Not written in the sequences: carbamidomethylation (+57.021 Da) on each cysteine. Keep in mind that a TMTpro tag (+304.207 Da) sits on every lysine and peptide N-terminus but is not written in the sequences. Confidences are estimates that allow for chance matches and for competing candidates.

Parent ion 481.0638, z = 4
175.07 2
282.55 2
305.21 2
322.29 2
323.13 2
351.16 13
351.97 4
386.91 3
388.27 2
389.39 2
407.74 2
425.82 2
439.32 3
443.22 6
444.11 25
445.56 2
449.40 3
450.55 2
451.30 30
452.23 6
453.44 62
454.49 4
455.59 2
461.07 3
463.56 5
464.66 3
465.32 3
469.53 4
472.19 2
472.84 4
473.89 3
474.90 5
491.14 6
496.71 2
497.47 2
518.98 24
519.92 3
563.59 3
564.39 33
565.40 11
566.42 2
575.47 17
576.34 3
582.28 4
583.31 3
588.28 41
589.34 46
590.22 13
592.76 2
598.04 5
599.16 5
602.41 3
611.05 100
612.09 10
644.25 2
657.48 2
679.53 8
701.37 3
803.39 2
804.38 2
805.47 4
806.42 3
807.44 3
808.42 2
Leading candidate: LKGEIAHLK (prob. 0.99)
PTMs: only the fixed ones
Calculated mass: 1920.2342 Da
Backbone bonds with an ion: 5 of 8
Neutral mass: 1920.226 Da
Fragment matches:
451.30 y1 +K
564.39 y2 +L
701.37 y3 +H
351.16 y3²⁺
386.91 y4²⁺ +A
518.98 b4²⁺
575.47 b5²⁺ +I
611.05 b6²⁺ +A
679.53 b7²⁺ +H
453.44 b7³⁺
452.23 y1 iso1
565.40 y2 iso1

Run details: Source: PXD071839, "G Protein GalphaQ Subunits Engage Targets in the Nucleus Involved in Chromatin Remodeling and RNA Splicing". The sample is from Homo sapiens. Conditions of this sample: strain: HEK293A; material: cells; extract: streptavidin pulldown of biotinylated proteins; multiplexed conditions: Galphaq(Q209L)-TurboID, Galphaq(wild type)-TurboID, TurboID-CaaX control. The digestion used trypsin. Fragment spectra were generated by CID and measured on Orbitrap Fusion. Fragments were measured at unit resolution, so match them within 0.5 m/z.